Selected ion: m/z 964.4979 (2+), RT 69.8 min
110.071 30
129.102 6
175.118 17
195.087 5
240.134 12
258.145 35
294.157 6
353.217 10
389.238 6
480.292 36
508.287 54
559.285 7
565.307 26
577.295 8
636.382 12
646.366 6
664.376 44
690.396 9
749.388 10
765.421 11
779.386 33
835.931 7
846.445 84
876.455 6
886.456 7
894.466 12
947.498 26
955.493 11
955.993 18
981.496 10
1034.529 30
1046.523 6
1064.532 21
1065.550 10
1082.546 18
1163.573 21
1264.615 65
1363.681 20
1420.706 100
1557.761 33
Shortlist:
  GVTLHGVTESTPPSNYIR, 0.99
Modifications: none; Elemental formula: C84H134N24O28; Error: +0.7 ppm; Bond coverage: 13 of 17; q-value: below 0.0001
Fragment assignments:
110.071 30 immonium H
129.102 6 a2
175.118 17 y1
195.087 5 int. HG
240.134 12 b3-18
258.145 35 b3
294.157 6 int. HGV
353.217 10 b4-18
389.238 6 unknown
480.292 36 a5
508.287 54 b5
559.285 7 unknown
565.307 26 b6
577.295 8 unknown
636.382 12 a7
646.366 6 b7-18
664.376 44 b7
690.396 9 unknown
749.388 10 y6
765.421 11 b8
779.386 33 y14^2+
835.931 7 y15^2+
846.445 84 y7
876.455 6 b9-18
886.456 7 y16^2+
894.466 12 b9
947.498 26 y8
955.493 11 precursor-18^2+
955.993 18 precursor-18^2+ iso1
981.496 10 b10
1034.529 30 y9
1046.523 6 unknown
1064.532 21 b11-18
1065.550 10 unknown
1082.546 18 b11
1163.573 21 y10
1264.615 65 y11
1363.681 20 b14
1420.706 100 y13
1557.761 33 y14

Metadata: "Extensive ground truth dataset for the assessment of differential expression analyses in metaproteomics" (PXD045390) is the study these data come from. Enzymatic digestion was performed using trypsin. Recorded with HCD fragmentation (instrument: Orbitrap Exploris 480).